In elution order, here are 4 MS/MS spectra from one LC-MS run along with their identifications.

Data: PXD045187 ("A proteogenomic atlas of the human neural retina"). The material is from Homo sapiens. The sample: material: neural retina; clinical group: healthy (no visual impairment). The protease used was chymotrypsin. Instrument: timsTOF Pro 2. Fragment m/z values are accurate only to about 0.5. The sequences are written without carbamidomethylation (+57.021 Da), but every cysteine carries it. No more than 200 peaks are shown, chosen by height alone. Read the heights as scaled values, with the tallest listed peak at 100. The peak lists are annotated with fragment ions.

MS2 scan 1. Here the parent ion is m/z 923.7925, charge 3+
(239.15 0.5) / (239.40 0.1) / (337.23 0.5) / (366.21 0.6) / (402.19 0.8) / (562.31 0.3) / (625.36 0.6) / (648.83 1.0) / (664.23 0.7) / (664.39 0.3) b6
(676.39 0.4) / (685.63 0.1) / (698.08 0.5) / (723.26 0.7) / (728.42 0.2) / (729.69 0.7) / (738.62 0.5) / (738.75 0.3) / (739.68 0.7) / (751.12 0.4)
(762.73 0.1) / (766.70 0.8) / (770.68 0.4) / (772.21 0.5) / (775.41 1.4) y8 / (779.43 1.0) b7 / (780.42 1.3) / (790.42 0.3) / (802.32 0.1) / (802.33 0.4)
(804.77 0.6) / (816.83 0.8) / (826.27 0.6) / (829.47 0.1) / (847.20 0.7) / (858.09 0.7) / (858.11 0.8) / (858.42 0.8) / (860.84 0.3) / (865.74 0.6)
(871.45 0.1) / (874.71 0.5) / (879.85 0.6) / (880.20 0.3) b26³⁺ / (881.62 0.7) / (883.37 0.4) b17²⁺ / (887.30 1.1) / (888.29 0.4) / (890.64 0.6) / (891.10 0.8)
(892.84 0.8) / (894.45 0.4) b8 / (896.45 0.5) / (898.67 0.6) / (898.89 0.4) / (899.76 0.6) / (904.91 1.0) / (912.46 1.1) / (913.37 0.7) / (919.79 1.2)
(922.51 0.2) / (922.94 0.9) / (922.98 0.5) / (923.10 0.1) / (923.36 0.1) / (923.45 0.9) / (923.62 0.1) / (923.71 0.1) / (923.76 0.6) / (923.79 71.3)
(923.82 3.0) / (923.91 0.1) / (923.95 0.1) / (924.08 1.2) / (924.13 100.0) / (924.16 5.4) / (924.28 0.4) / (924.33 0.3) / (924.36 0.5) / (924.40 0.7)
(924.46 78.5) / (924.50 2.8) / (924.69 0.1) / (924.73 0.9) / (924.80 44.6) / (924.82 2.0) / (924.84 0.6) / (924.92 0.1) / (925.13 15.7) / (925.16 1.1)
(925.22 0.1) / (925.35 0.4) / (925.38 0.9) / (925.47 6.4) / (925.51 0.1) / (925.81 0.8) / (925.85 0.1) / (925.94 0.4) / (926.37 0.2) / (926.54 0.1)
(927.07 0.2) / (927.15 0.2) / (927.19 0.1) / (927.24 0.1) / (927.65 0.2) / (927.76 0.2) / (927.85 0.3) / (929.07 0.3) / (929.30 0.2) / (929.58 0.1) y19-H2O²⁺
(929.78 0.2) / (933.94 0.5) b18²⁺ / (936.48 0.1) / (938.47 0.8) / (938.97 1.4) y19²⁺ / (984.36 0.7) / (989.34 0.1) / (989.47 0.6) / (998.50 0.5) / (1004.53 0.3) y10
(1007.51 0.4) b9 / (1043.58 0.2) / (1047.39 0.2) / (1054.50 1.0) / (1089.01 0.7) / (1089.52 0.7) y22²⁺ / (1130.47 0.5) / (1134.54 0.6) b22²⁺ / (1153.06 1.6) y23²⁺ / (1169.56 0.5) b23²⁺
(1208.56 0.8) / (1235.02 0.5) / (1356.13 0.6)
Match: VVHEKADDLGKGGNEESTKTGNAGSRL
Match confidence: 99%
Other candidates: none close
Calculated mass: 2768.3689 Da; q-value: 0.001

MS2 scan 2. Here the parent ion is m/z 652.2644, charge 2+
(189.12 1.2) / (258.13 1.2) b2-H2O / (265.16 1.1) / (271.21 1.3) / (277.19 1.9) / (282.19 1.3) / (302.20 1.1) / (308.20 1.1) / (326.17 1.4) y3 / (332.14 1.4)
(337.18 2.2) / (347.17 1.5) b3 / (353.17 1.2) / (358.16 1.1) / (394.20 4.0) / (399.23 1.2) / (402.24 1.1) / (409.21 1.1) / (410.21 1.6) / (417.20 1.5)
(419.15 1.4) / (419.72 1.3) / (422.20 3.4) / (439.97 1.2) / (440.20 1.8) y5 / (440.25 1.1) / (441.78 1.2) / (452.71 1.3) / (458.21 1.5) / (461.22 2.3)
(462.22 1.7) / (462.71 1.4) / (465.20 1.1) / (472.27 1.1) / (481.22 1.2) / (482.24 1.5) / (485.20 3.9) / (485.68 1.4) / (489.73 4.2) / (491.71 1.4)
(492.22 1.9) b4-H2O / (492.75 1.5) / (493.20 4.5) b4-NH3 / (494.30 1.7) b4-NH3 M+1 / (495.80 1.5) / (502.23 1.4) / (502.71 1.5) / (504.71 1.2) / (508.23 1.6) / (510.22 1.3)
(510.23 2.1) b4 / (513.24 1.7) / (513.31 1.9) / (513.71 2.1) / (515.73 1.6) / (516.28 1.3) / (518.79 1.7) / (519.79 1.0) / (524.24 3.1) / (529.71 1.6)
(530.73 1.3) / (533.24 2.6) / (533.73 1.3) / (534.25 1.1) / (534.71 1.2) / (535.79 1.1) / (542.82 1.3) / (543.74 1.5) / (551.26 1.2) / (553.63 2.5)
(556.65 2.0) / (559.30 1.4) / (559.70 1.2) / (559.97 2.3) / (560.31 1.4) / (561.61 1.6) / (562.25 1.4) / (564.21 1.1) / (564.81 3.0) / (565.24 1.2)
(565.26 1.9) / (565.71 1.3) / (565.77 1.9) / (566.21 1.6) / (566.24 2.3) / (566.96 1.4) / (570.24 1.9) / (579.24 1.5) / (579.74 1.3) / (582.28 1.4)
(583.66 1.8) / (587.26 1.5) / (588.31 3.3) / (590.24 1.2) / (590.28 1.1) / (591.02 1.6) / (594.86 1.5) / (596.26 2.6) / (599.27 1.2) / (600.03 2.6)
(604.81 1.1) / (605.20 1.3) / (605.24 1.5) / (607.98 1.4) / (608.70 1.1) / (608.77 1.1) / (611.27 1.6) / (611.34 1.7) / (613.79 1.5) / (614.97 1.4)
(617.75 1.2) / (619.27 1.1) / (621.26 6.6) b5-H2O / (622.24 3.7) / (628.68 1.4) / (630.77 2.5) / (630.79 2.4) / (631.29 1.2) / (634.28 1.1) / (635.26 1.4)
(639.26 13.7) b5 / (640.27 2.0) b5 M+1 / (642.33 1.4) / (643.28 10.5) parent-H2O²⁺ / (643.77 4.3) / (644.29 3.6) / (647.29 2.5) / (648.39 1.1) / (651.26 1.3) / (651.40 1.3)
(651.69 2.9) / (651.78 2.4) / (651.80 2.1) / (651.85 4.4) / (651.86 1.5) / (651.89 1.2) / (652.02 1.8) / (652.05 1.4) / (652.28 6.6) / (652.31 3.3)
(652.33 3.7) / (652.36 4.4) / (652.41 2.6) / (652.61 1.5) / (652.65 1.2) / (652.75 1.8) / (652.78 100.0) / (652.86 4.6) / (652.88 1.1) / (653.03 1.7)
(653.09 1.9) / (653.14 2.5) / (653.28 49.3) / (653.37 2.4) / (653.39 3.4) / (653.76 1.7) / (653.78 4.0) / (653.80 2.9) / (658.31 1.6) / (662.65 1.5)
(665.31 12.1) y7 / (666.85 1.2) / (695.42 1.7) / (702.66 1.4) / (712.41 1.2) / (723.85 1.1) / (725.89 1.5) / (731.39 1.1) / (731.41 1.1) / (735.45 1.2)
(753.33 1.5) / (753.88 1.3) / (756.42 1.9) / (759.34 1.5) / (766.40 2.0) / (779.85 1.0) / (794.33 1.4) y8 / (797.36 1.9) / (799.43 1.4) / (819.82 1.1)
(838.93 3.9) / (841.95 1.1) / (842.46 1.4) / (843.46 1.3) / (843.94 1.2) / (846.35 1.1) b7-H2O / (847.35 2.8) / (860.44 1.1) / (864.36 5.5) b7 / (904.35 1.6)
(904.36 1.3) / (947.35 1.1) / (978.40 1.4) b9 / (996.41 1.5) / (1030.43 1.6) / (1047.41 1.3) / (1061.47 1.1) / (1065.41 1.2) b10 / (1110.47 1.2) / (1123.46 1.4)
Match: QM[Oxidation]AYEPQGGSGY
Match confidence: 90%
Other candidates: none close
Calculated mass: 1302.5187 Da; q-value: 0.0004

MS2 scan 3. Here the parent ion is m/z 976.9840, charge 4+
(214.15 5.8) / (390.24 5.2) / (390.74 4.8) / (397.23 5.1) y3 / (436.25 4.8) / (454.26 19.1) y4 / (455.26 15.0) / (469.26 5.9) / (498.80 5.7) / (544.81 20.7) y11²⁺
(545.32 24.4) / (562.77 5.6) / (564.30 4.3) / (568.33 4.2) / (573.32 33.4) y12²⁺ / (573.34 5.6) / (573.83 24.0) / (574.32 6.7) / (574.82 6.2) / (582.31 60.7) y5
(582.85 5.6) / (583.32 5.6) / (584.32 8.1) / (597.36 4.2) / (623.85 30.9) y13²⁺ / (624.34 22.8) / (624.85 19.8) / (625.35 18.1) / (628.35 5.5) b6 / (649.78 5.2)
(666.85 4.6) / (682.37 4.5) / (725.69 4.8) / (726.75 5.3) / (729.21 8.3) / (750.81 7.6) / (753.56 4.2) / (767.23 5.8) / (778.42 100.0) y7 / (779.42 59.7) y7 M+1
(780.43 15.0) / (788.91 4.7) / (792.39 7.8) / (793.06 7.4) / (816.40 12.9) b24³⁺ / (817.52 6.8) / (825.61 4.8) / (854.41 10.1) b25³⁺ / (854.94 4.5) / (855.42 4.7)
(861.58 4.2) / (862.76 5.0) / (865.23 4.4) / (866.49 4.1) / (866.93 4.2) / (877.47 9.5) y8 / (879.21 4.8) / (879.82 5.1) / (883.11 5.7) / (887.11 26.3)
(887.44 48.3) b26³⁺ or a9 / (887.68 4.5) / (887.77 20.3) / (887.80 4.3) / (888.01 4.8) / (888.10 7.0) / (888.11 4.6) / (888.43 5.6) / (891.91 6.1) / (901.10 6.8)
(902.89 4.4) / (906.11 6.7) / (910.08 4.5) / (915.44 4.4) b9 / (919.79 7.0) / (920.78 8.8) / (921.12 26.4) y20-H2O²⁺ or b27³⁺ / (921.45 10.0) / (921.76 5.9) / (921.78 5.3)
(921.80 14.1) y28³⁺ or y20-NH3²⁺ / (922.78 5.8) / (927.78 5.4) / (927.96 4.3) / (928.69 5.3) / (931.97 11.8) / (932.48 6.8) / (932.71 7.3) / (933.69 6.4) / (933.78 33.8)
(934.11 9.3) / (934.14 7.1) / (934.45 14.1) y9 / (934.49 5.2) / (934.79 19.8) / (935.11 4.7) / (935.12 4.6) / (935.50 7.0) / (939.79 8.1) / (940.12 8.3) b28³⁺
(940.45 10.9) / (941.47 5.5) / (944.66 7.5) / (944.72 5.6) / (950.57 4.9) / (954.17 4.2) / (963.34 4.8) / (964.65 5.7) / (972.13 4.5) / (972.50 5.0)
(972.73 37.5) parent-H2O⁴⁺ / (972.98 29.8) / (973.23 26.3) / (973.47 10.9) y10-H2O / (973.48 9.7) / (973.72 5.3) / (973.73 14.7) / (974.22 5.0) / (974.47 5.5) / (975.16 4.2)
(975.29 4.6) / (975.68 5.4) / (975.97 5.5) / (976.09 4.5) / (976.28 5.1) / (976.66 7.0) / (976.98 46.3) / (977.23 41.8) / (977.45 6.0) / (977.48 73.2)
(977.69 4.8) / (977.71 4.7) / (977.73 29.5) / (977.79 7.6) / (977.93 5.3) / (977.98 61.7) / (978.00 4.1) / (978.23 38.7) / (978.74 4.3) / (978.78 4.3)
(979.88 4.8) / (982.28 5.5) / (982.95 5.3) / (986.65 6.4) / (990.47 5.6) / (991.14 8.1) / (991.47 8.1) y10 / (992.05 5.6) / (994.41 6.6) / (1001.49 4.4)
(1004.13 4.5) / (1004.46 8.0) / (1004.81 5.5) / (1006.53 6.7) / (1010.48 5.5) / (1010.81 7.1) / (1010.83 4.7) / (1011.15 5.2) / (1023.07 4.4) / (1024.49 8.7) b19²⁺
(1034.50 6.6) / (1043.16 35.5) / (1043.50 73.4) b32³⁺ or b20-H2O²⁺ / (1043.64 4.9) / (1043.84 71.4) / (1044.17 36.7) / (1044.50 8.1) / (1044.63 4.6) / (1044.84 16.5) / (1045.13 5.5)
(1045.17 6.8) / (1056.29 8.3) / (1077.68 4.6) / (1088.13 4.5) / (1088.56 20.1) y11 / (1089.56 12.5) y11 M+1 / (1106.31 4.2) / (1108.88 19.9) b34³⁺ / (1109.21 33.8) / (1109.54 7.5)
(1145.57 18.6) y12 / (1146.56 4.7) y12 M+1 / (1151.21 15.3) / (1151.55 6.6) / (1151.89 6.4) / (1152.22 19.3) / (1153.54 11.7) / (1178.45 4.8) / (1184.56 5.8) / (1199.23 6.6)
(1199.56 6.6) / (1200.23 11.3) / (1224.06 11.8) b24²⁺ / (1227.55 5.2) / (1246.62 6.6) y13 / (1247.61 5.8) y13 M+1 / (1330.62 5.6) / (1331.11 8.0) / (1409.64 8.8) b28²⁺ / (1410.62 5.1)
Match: LRSVGDGETVEFDVVEGEKGAEAANVTGPGGVPVQGSKY
Match confidence: 98%
Other candidates: none close
Calculated mass: 3903.9127 Da; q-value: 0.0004

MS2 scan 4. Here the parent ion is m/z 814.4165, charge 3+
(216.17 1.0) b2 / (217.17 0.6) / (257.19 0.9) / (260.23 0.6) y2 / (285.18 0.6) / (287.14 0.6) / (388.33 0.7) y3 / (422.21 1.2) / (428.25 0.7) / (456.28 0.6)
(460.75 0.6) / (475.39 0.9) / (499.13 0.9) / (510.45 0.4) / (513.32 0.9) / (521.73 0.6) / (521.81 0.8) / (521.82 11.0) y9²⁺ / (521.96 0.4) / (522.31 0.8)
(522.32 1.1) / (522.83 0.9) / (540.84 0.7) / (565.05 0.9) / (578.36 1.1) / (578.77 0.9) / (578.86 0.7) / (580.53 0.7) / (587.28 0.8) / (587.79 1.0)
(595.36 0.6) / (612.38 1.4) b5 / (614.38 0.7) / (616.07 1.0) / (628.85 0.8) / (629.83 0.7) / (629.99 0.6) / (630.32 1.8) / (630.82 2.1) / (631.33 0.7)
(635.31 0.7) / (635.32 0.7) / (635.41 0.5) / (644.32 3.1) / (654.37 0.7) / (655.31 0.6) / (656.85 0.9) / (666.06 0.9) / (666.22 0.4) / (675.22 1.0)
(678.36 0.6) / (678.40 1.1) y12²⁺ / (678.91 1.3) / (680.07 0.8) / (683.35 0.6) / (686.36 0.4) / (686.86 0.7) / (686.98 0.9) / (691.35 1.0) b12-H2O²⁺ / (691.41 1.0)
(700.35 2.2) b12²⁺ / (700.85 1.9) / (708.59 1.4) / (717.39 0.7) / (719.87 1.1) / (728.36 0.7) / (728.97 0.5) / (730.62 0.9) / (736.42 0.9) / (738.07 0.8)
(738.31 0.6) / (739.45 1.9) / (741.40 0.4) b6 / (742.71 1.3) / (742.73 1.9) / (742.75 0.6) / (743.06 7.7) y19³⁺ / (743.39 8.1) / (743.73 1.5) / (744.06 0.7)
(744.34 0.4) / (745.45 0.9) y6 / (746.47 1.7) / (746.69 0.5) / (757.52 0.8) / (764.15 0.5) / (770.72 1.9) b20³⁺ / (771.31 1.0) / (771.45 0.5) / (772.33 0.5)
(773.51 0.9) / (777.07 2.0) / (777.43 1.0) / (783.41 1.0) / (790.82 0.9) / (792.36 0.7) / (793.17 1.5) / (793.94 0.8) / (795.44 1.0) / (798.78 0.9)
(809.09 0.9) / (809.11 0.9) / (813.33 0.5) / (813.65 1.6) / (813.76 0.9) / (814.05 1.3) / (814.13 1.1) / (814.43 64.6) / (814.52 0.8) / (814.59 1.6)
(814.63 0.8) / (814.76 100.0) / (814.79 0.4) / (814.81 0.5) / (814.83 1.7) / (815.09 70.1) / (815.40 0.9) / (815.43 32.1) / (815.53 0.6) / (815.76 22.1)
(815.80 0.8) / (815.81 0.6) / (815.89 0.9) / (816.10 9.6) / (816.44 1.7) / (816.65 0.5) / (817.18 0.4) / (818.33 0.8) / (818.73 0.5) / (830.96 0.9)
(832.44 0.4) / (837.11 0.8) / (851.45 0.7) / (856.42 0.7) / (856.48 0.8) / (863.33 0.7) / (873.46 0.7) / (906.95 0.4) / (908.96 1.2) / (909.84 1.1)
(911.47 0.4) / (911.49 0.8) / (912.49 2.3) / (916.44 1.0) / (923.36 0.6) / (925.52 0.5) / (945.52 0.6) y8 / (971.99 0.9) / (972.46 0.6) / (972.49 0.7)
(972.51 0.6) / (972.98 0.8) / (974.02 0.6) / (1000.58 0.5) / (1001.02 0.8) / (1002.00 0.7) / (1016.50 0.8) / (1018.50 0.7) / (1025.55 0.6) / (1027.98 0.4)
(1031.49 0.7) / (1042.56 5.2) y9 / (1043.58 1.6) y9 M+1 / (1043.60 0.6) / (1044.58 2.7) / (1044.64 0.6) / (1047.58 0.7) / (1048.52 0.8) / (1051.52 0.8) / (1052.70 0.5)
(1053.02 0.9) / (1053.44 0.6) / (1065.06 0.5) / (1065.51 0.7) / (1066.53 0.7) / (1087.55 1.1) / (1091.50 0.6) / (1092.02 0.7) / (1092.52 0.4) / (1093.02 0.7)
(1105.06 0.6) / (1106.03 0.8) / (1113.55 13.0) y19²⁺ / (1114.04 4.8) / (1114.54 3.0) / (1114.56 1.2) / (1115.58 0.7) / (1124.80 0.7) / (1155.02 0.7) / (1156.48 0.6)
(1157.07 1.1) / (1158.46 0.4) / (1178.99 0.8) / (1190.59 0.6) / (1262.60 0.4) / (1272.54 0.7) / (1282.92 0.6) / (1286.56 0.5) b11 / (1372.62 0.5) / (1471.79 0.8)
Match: SKPWLEDDDSLLPAEIEDKKL
Match confidence: 99%
Other candidates: none close
Calculated mass: 2440.2373 Da; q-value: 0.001